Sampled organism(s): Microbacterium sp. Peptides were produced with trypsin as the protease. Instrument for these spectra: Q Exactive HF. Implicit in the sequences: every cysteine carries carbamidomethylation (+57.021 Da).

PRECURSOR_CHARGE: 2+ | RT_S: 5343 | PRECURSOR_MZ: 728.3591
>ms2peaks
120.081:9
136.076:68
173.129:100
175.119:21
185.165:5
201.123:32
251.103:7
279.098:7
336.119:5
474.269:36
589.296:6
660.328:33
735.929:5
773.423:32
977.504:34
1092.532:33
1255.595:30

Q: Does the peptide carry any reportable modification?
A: The answer is no.

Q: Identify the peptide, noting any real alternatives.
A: SIYDGFLADGLER (high)

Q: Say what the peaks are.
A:
mz,ion
173.129,a2
136.076,Y immonium
474.269,y4
977.504,y9
1092.532,y10
660.328,y6
773.423,y7
201.123,b2
1255.595,y11
175.119,y1
120.081,F immonium
279.098,int(YD)
251.103,int(YD-CO)
589.296,y5
336.119,int(YDG)

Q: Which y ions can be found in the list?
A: y1, y4, y5, y6, y7, y9, y10 and y11.

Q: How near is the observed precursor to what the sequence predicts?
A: From the calculated m/z, 728.3594, an error of -0.4 ppm follows.

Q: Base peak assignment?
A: Ion: a2. m/z: 173.129. Corresponds to the first 2 residues (SI), charge 1+, minus CO.